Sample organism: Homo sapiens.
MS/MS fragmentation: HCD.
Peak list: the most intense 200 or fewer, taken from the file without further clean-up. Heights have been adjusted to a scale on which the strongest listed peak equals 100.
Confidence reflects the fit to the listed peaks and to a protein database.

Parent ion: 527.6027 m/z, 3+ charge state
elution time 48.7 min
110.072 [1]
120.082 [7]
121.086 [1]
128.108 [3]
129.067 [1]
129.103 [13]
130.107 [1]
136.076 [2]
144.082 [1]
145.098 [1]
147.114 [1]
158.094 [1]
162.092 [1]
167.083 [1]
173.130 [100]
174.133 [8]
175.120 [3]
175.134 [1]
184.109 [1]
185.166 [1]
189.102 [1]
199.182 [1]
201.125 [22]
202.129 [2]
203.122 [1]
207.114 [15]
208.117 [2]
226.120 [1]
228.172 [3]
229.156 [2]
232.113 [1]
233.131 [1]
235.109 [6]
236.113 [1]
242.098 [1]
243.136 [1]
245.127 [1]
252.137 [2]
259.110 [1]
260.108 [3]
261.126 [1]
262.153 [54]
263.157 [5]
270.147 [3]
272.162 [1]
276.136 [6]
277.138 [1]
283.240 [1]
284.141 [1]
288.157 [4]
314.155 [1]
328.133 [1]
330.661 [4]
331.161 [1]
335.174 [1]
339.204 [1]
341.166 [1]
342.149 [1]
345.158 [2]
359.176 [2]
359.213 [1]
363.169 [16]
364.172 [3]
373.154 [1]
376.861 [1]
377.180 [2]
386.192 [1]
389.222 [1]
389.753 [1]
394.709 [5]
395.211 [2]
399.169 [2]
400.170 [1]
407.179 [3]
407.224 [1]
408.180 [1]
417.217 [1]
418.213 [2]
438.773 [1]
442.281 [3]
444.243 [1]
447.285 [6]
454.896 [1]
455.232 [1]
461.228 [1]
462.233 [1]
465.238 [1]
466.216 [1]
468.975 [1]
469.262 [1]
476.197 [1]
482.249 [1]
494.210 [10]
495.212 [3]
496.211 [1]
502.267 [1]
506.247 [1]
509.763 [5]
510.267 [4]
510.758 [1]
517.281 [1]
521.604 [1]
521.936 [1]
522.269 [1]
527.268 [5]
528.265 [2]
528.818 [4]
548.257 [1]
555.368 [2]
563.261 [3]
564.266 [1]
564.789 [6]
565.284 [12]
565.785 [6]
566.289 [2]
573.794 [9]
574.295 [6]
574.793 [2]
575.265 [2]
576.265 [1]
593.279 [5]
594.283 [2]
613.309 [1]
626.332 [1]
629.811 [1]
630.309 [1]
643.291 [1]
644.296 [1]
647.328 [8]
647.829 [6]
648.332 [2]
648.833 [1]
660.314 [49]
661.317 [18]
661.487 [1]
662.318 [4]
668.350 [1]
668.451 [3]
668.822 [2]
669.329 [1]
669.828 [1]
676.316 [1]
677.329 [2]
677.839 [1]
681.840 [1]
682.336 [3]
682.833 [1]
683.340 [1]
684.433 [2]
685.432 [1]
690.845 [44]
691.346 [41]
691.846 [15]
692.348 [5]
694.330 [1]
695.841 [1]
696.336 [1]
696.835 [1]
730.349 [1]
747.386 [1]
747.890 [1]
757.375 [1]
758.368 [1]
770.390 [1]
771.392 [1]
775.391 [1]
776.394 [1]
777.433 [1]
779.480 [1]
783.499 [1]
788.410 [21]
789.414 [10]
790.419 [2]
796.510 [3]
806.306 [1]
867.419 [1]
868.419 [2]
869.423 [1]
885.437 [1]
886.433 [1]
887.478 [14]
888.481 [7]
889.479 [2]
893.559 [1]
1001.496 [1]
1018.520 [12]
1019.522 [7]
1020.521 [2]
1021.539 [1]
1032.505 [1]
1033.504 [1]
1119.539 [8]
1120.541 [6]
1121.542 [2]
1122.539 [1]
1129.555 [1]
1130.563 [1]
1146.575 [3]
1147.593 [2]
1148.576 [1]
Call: SLSFQMVKPWDSR (confident)
Chemical formula: C71H109N19O20S
Matched intensity: 83%
Source protein: Sialic acid-binding Ig-like lectin 9 (SIGLEC9, Q9Y336)
Location: 435-447
Protein's organism: Homo sapiens
Neutral mass: 1579.786 Da
Peak labels:
175.12,y(1) +R
262.15,y(2) +S
377.18,y(3) +D
563.26,y(4) +W
660.31,y(5) +P
330.66,y(5)^2+
788.41,y(6) +K
394.71,y(6)^2+
887.48,y(7) +V
444.24,y(7)^2+
1018.52,y(8) +M
509.76,y(8)^2+
1146.58,y(9) +Q
573.79,y(9)^2+
647.33,y(10)^2+ +F
690.85,y(11)^2+ +S
747.39,y(12)^2+ +L
201.13,b(2) +SL
288.16,b(3) +S
694.33,b(6) +FQM
158.09,y(1)-17
245.13,y(2)-17
643.29,y(5)-17
386.19,y(6)-17^2+
1001.50,y(8)-17
1129.56,y(9)-17
564.79,y(9)-18^2+
565.28,y(9)-17^2+
681.84,y(11)-18^2+
682.34,y(11)-17^2+
270.15,b(3)-18
417.22,b(4)-18
676.32,b(6)-18
775.39,b(7)-18
173.13,a(2)
521.60,prec-18^3+
207.11,SF-28 internal
228.17,VK internal
232.11,QM-28 internal
235.11,SF internal
260.11,QM internal
276.14,FQ internal
284.14,PW internal
345.16,SFQ-18 internal
359.18,QMV internal
359.21,MVK internal
363.17,SFQ internal
399.17,PWD internal
407.18,FQM internal
494.21,SFQM internal
506.25,FQMV internal
527.27,KPWD internal
120.08,immonium F
121.09,immonium F isotope
174.13,a(2) isotope
202.13,b(2) isotope
208.12,SF-28 internal isotope
236.11,SF internal isotope
263.16,y(2) isotope
277.14,FQ internal isotope
331.16,y(5)^2+ isotope
364.17,SFQ internal isotope
395.21,y(6)^2+ isotope
400.17,PWD internal isotope
408.18,FQM internal isotope
495.21,SFQM internal isotope
510.27,y(8)^2+ isotope
521.94,prec-18^3+ isotope
522.27,prec-18^3+ 2nd isotope
564.27,y(4) isotope
565.79,y(9)-17^2+ isotope
566.29,y(9)-17^2+ 2nd isotope
574.30,y(9)^2+ isotope
574.79,y(9)^2+ 2nd isotope
644.30,y(5)-17 isotope
647.83,y(10)^2+ isotope
648.33,y(10)^2+ 2nd isotope
648.83,y(10)^2+ 3rd isotope
661.32,y(5) isotope
662.32,y(5) 2nd isotope
682.83,y(11)-17^2+ isotope
683.34,y(11)-17^2+ 2nd isotope
691.35,y(11)^2+ isotope
691.85,y(11)^2+ 2nd isotope
692.35,y(11)^2+ 3rd isotope
747.89,y(12)^2+ isotope
776.39,b(7)-18 isotope
789.41,y(6) isotope
790.42,y(6) 2nd isotope
888.48,y(7) isotope
889.48,y(7) 2nd isotope
1019.52,y(8) isotope
1020.52,y(8) 2nd isotope
1130.56,y(9)-17 isotope